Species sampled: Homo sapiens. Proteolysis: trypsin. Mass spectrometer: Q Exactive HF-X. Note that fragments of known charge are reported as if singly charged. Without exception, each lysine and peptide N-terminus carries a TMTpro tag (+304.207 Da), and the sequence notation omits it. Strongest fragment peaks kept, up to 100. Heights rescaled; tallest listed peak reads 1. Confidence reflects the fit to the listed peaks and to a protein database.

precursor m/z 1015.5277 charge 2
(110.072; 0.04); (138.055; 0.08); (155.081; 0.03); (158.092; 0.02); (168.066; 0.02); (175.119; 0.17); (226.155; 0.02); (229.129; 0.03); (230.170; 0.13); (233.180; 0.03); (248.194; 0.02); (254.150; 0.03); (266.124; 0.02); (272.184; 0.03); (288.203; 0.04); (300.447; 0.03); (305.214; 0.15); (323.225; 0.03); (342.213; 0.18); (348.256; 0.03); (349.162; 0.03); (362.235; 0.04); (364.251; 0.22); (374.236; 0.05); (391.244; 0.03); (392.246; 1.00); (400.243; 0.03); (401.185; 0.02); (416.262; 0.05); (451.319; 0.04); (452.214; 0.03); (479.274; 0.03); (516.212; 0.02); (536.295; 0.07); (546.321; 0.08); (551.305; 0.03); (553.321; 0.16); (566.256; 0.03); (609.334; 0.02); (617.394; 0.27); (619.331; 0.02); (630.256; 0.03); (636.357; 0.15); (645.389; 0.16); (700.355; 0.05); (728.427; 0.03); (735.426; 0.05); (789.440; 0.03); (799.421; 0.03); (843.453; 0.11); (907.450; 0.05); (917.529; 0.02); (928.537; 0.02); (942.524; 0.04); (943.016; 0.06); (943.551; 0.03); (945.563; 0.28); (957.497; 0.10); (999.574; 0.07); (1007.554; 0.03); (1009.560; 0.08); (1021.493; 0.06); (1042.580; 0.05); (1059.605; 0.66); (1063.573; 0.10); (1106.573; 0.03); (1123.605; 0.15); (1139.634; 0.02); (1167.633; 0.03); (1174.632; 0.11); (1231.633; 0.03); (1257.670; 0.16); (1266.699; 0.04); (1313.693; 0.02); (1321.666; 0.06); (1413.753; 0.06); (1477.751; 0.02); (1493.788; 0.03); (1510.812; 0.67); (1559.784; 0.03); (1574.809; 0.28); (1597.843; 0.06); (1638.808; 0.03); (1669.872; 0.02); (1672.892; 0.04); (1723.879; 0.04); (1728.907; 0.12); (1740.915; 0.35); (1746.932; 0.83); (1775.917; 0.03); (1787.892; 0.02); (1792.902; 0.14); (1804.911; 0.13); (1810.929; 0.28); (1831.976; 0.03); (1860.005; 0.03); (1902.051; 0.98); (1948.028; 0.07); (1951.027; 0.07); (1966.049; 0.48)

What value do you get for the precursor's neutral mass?
2029.041 Da; that is (m/z − 1.00728) times 2.

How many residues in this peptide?
Peptide length = 15 residues.

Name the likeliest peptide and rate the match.
SPGVM[Oxidation]DNPLVM[Oxidation]HQLR
Assignment confidence: 0.99

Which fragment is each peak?
110.072 -> imm. H, 158.092 -> y1-NH3+, 175.119 -> y1+, 254.150 -> internal PGV, 288.203 -> y2+, 305.214 -> tag ion, 364.251 -> a1+, 392.246 -> b1+, 401.185 -> internal PGVM[Oxidation], 416.262 -> y3+, 516.212 -> internal PGVM[Oxidation]D, 536.295 -> y4-NH3+, 546.321 -> b3+, 553.321 -> y4+, 617.394 -> a4+, 630.256 -> internal PGVM[Oxidation]DN, 636.357 -> y5-CH4SO+, 645.389 -> b4+, 700.355 -> y5+, 728.427 -> b5-CH4SO+, 735.426 -> y6-CH4SO+, 799.421 -> y6+, 843.453 -> b6-CH4SO+, 907.450 -> b6+, 945.563 -> y8-CH4SO+, 957.497 -> b7-CH4SO+, 1009.560 -> y8+, 1021.493 -> b7+, 1059.605 -> y9-CH4SO+, 1106.573 -> y9-NH3+, 1123.605 -> y9+, 1167.633 -> b9-CH4SO+, 1174.632 -> y10-CH4SO+, 1231.633 -> b9+, 1266.699 -> b10-CH4SO+, 1321.666 -> y11-CH4SO+, 1477.751 -> y13-CH4SO+, 1574.809 -> y14-CH4SO+, 1638.808 -> y14+

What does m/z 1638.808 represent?
Assignment for m/z 1638.808: y14+, i.e. the last 14 residues (PGVMDNPLVMHQLR), charge 1+.

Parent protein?
Myosin-7 (MYH7, P12883), residues 680 to 694.

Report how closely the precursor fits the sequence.
The calculated m/z is 1015.5278, so the error is -0.1 ppm.